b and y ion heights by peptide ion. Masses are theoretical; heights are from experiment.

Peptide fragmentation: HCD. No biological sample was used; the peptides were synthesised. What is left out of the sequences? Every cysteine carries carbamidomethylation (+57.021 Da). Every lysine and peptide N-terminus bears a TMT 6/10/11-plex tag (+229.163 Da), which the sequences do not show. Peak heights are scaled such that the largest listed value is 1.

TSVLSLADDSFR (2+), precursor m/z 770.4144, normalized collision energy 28
```text
  175.119/0.40 "y1"
  322.187/0.05 "y2"
  331.218/0.24 "b1"
  409.219/1.00 "y3"
  418.250/0.25 "b2"
  517.318/0.38 "b3"
  524.246/0.74 "y4"
  630.402/0.36 "b4"
  639.273/0.06 "y5"
  710.310/0.10 "y6"
  717.434/0.32 "b5"
  823.394/0.10 "y7"
  830.518/0.18 "b6"
  901.556/0.14 "b7"
  910.427/0.25 "y8"
  1016.583/0.40 "b8"
  1023.511/0.27 "y9"
  1122.579/0.11 "y10"
  1131.609/0.45 "b9"
  1209.611/0.31 "y11"
  1218.641/0.11 "b10"
  1365.710/0.10 "b11"
```

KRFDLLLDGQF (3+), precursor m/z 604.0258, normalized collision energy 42
```text
  166.086/0.46 "y1"
  294.218/0.02 "b1(2+)"
  372.268/0.05 "b2(2+)"
  445.802/0.02 "b3(2+)"
  503.316/1.00 "b4(2+)"
  559.858/0.24 "b5(2+)"
  587.428/0.01 "b1"
  616.400/0.20 "b6(2+)"
  672.942/0.05 "b7(2+)"
  730.456/0.17 "b8(2+)"
  758.966/0.04 "b9(2+)"
  1005.625/0.02 "b4"
  1118.709/0.01 "b5"
  1231.793/0.01 "b6"
```

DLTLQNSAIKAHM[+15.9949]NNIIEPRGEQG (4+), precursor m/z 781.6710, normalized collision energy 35
```text
  345.197/0.53 "b1"
  458.281/0.29 "b2"
  559.329/0.88 "b3"
  584.345/0.05 "b12(3+)"
  643.316/1.00 "y6"
  672.413/0.51 "b4"
  771.966/0.35 "b10(2+)"
  800.472/0.28 "b5"
  807.485/0.27 "b11(2+)"
  876.014/0.05 "b12(2+)"
  885.442/0.41 "y8"
  914.514/0.08 "b6"
  998.527/0.12 "y9"
  1001.547/0.08 "b7"
  1072.584/0.08 "b8"
  1112.569/0.10 "y10"
  1185.668/0.06 "b9"
  1226.612/0.10 "y11"
```